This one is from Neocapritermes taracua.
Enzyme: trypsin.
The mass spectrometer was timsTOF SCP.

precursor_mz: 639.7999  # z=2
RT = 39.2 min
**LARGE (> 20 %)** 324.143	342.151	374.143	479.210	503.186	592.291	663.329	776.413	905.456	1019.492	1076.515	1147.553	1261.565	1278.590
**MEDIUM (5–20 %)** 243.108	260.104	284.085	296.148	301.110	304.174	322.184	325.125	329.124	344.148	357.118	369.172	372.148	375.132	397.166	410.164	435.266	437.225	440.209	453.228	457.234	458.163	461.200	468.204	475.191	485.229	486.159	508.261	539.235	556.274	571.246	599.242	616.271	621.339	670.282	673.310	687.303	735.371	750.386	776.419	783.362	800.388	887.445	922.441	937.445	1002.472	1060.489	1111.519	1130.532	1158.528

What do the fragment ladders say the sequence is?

Since the precursor at m/z 639.7999 has charge 2+, its neutral mass is 1277.585 Da.

y series, read from the C-terminus, beginning at water plus a proton (19.018):
y2 342.151: +323.133 = possibly H + W (order not shown)
y3 479.210: +137.059 = H
y4 592.291: +113.081 = L/I
y5 663.329: +71.038 = A
y6 776.419: +113.090 = L/I
y7 905.456: +129.037 = E
y8 1019.492: +114.036 = N
y9 1076.515: +57.023 = G
y10 1147.553: +71.038 = A
Intact peptide (MH+) less the final y ion: 131.04 = M

b series, read from the N-terminus, beginning at a proton (1.007):
b? 260.104: +259.097 = possibly C + R, or M + Q (order not shown)
b? 374.143: +114.039 = N
b? 503.186: +129.043 = E
b? 616.271: +113.085 = L/I
b? 687.303: +71.032 = A
b? 800.388: +113.085 = L/I
b? 937.445: +137.057 = H
Delta (MH+ - H2O - last b): 323.14 = possibly H + W (order not shown)

So far the sequence reads MAGNELALH{323.133}, with masses in place of the unread parts. L is written for L/I.

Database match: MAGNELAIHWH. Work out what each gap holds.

WH accounts for the 323.133 gap (calc. 323.138).
The whole peptide comes to 1277.598 Da, against 1277.585 measured.

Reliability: 99%
Assigned peaks: internal AGN 243.108; b3 260.104; internal GNE 301.110; internal AIH 322.184; y2-H2O 324.143; y2 342.151; b4-NH3 357.118; internal AGNE 372.148; b4 374.143; internal LAIH 435.266; internal IHW 437.225; y7 2+ 453.228; y3-H2O 461.200; a5 475.191; y3 479.210; b5-NH3 486.159; b5 503.186; internal AIHW 508.261; y4 592.291; b6-NH3 599.242; b6 616.271; y5 663.329; b7-NH3 670.282; b7 687.303; y6 776.419; b8-NH3 783.362; b8 800.388; y7-H2O 887.445; y7 905.456; b9 937.445; y8-NH3 1002.472; y8 1019.492; y9 1076.515; y10-NH3 1130.532; y10 1147.553; prec 1278.590